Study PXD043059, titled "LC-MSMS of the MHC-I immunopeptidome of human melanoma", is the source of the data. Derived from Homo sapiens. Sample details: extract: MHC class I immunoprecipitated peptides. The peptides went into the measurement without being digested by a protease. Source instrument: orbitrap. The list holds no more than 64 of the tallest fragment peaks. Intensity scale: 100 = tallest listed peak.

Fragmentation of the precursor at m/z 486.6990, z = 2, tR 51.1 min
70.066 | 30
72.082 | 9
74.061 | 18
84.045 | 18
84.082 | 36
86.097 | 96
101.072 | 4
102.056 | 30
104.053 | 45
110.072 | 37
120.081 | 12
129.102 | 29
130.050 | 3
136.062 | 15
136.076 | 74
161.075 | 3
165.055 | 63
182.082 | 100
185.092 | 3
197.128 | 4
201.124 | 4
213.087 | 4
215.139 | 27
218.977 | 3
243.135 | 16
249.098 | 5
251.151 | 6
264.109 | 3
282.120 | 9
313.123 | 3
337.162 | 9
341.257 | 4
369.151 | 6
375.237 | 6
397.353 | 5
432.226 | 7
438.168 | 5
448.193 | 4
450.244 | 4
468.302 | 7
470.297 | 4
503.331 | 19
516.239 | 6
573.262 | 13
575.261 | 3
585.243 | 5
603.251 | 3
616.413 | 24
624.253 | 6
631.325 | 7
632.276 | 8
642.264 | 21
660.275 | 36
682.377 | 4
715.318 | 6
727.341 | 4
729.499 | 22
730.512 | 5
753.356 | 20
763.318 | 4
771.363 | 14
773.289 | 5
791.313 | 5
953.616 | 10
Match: SGHSSFGMY
Confidence in the match: 99%
Close rivals: none close
Calculated mass: 971.3807 Da | Error: +2.8 ppm | Bonds covered: 5 of 8 | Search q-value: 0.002 | From protein: Phospholipid phosphatase 2 (PLPP2, O43688) | Measured neutral mass: 971.383 Da | Order not shown by the fragments: S1-H3, S5-F6
Assignments:
70.066 | 30 "?"
72.082 | 9 "?"
74.061 | 18 "?"
84.045 | 18 "?"
84.082 | 36 "?"
86.097 | 96 "?"
101.072 | 4 "?"
102.056 | 30 "?"
104.053 | 45 "Imm-M"
110.072 | 37 "Imm-H"
120.081 | 12 "Imm-F"
129.102 | 29 "?"
130.050 | 3 "?"
136.062 | 15 "?"
136.076 | 74 "Imm-Y"
161.075 | 3 "?"
165.055 | 63 "?"
182.082 | 100 "y1+"
185.092 | 3 "?"
197.128 | 4 "?"
201.124 | 4 "?"
213.087 | 4 "?"
215.139 | 27 "?"
218.977 | 3 "?"
243.135 | 16 "?"
249.098 | 5 "?"
251.151 | 6 "?"
264.109 | 3 "b3-H2O+"
282.120 | 9 "b3+"
313.123 | 3 "y2+"
337.162 | 9 "?"
341.257 | 4 "?"
369.151 | 6 "b4+"
375.237 | 6 "?"
397.353 | 5 "?"
432.226 | 7 "?"
438.168 | 5 "b5-H2O+"
448.193 | 4 "?"
450.244 | 4 "?"
468.302 | 7 "?"
470.297 | 4 "?"
503.331 | 19 "?"
516.239 | 6 "?"
573.262 | 13 "?"
575.261 | 3 "?"
585.243 | 5 "b6-H2O+"
603.251 | 3 "b6+"
616.413 | 24 "?"
624.253 | 6 "?"
631.325 | 7 "?"
632.276 | 8 "a7+"
642.264 | 21 "b7-H2O+"
660.275 | 36 "b7+"
682.377 | 4 "?"
715.318 | 6 "?"
727.341 | 4 "?"
729.499 | 22 "?"
730.512 | 5 "?"
753.356 | 20 "?"
763.318 | 4 "a8+"
771.363 | 14 "?"
773.289 | 5 "?"
791.313 | 5 "b8+"
953.616 | 10 "?"